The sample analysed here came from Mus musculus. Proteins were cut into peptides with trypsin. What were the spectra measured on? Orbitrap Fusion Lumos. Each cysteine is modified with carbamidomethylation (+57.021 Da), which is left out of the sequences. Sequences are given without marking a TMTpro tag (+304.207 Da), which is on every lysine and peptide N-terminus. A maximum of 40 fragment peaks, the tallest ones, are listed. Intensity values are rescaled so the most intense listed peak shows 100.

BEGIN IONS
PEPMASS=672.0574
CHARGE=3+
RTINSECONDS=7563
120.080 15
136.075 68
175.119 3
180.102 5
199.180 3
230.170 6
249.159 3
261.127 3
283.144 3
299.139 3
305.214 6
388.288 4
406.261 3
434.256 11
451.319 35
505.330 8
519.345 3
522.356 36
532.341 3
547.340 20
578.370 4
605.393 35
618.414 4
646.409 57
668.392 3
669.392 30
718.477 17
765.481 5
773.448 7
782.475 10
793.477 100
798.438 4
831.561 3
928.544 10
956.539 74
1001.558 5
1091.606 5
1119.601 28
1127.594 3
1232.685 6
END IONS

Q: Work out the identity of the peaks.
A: 451.32 y1, 522.36 y2, 669.39 y3, 782.48 y4, 434.26 b1, 547.34 b2, 646.41 b3, 793.48 b4, 956.54 b5, 1119.60 b6, 1232.69 b7, 505.33 y2-17, 605.39 y3-64, 718.48 y4-64, 831.56 y5-64, 406.26 a1, 519.35 a2, 618.41 a3, 765.48 a4, 928.54 a5, 1091.61 a6, 261.13 int. IM[Oxidation], 120.08 immonium F, 136.08 immonium Y, 305.21 whole tag

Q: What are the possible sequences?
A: ELVFYYLIM[Oxidation]AK (confident, 99%)